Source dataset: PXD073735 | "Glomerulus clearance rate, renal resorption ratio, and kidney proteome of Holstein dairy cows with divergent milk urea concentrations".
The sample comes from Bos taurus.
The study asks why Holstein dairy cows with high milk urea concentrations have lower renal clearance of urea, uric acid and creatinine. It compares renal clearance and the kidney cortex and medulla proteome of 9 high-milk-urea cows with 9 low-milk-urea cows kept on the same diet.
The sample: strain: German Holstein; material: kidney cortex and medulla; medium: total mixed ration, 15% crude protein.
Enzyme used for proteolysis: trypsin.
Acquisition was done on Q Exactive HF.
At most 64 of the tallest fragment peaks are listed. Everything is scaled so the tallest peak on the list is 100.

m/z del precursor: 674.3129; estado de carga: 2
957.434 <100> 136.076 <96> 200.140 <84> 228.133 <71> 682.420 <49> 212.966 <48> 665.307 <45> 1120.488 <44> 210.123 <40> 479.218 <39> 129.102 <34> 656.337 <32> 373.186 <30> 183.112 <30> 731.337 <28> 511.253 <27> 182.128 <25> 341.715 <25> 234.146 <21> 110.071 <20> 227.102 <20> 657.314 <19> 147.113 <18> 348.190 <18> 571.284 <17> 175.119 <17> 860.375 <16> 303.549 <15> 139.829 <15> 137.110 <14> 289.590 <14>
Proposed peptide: QVYPEGYYNSK
P(correct): 99%
PTMs: none
Calculated monoisotopic mass: 1346.6143 Da
Explained intensity: 68%
Bond coverage: 8 of 10
From protein: Protein transport protein sec16 (SEC16A, F1N6K7)
Protein positions: 1216-1226
Species: Bos taurus
Marked peaks: y1-H2O (129.102); Imm-Y (136.076); y1 (147.113); a2 (200.140); b2-H2O (210.123); internal-PE (227.102); b2 (228.133); y2 (234.146); y3 (348.190); b3-H2O (373.186); y8(2+) (479.218); y4 (511.253); p-H2O(2+) (665.307); y6 (731.337); y7 (860.375); y8 (957.434); y9 (1120.488)